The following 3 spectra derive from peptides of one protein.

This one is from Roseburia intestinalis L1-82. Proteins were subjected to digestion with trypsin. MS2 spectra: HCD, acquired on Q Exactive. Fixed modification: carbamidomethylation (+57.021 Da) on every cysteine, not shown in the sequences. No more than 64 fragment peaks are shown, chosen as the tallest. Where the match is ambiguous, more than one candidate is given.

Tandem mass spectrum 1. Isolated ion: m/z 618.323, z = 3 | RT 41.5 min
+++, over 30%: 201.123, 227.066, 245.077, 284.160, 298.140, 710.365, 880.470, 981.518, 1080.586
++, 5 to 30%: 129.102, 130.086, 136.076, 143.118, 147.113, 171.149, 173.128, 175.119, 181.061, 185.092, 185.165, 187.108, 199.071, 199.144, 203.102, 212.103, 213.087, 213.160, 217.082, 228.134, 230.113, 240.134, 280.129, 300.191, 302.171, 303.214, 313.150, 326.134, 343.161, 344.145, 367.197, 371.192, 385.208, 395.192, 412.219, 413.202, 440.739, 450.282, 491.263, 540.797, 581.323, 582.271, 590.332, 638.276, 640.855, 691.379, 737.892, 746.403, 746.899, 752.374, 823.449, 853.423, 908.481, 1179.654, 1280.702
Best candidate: EDVQTTVVTGIEMFRK (prob. 99%)
Interpreted peaks: y1-H2O = 129.10, y1-NH3 = 130.09, y1 = 147.11, int VV-CO = 171.15, int TV-CO = 173.13, int TT-H2O = 185.09, int VV = 199.14, int TV = 201.12, int TT = 203.10, int QT-H2O = 212.10, a2 = 217.08, b2-H2O = 227.07, int VQ = 228.13, int QT = 230.11, b2 = 245.08, int TTV-H2O = 284.16, int TVV = 300.19, int TTV = 302.17, y2 = 303.21, b3-H2O = 326.13, int DVQ = 343.16, b3 = 344.15, y7^2+ = 440.74, y3 = 450.28, y8^2+ = 491.26, y9^2+ = 540.80, y4 = 581.32, y10^2+ = 590.33, y11^2+ = 640.86, y12^2+ = 691.38, y5 = 710.37, y13-H2O^2+ = 746.40, y13-NH3^2+ = 746.90, y6 = 823.45, y7 = 880.47, y8 = 981.52, y9 = 1080.59, y10 = 1179.65, y11 = 1280.70

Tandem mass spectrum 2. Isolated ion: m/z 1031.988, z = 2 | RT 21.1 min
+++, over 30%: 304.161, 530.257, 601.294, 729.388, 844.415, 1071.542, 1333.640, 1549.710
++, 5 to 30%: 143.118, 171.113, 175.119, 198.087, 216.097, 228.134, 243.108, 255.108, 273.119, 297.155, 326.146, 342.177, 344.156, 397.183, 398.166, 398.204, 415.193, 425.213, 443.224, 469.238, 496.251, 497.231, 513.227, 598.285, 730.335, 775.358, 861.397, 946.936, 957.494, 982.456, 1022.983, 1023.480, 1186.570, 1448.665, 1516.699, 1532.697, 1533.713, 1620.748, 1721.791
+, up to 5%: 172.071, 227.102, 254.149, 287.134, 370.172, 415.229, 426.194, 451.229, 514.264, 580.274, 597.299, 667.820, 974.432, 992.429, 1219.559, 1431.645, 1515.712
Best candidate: VAGNTATDFDNIDKAPEER (prob. 99%)
Interpreted peaks: a2 = 143.12, b2 = 171.11, int GN = 172.07, y1 = 175.12, int NT-H2O = 198.09, int NT = 216.10, int PE = 227.10, b3 = 228.13, int AGN = 243.11, int GNT-H2O = 255.11, int GNT = 273.12, y2-NH3 = 287.13, y2 = 304.16, b4 = 342.18, int AGNT = 344.16, y3-H2O = 415.19, a5 = 415.23, b5-H2O = 425.21, b5-NH3 = 426.19, b5 = 443.22, b6-H2O = 496.25, b6-NH3 = 497.23, y4-NH3 = 513.23, b6 = 514.26, y4 = 530.26, b7-H2O = 597.30, b7-NH3 = 598.29, y5 = 601.29, y6 = 729.39, b8 = 730.34, y13^2+ = 775.36, y7 = 844.42, y15^2+ = 861.40, y17^2+ = 946.94, y8 = 957.49, y18^2+ = 982.46, b10 = 992.43, p-H2O^2+ = 1022.98, p-NH3^2+ = 1023.48, y9 = 1071.54, y10 = 1186.57, b12 = 1219.56, y11 = 1333.64, y12-NH3 = 1431.65, y12 = 1448.67, b15-H2O = 1515.71, b15-NH3 = 1516.70, y13-NH3 = 1532.70, b15 = 1533.71, y13 = 1549.71, y14 = 1620.75, y15 = 1721.79

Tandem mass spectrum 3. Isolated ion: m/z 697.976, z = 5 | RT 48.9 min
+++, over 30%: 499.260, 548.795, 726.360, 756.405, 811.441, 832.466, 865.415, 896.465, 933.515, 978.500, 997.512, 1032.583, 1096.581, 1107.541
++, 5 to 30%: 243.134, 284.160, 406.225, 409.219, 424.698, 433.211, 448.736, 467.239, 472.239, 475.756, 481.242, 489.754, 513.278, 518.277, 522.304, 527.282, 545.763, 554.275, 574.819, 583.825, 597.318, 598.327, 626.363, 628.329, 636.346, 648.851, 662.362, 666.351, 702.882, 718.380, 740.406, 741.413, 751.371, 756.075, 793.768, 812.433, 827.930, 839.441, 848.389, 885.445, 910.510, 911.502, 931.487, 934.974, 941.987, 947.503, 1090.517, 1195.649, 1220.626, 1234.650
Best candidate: GTLHLNDNLEILGVKEDVQTTVVTGIEM(ox)FRK (prob. 99%)
Interpreted peaks: int LE = 243.13, b4 = 409.22, b8-NH3^2+ = 424.70, b8^2+ = 433.21, y7^2+ = 448.74, int VKED = 472.24, b9-NH3^2+ = 481.24, b9^2+ = 489.75, y8^2+ = 499.26, b5 = 522.30, b10-NH3^2+ = 545.76, y9^2+ = 548.80, b10^2+ = 554.28, y4 = 597.32, y10^2+ = 598.33, b6 = 636.35, y11^2+ = 648.85, y5-CH4SO = 662.36, y17^3+ = 666.35, y19^3+ = 718.38, y5 = 726.36, b7 = 751.37, y20^3+ = 756.08, y20^3+ iso1 = 756.41, y21^3+ = 793.77, y7-CH4SO = 832.47, y6 = 839.44, b8-NH3 = 848.39, b8 = 865.42, y7 = 896.47, b17^2+ = 931.49, y8-CH4SO = 933.52, y16^2+ = 934.97, b9 = 978.50, y8 = 997.51, y9-CH4SO = 1032.58, b10-NH3 = 1090.52, y9 = 1096.58, b10 = 1107.54, y10 = 1195.65, b11 = 1220.63
Apparently also in the isolation window: RIDQINAVLNSYGISSIEEAEKITK [z=4] - b4 = 513.28, b5 = 626.36, b6 = 740.41, b7 = 811.44, b8 = 910.51, y8 = 947.50, y11 = 1234.65

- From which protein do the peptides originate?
  Elongation factor Tu (tuf, C7GG86).

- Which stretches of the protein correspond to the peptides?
  VAGNTATDFDNIDKAPEER (40-58), GTLHLNDNLEILGVKEDVQTTVVTGIEMFRK (235-265), EDVQTTVVTGIEMFRK (250-265).

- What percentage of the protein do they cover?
  50 of 395 amino acid residues (13%).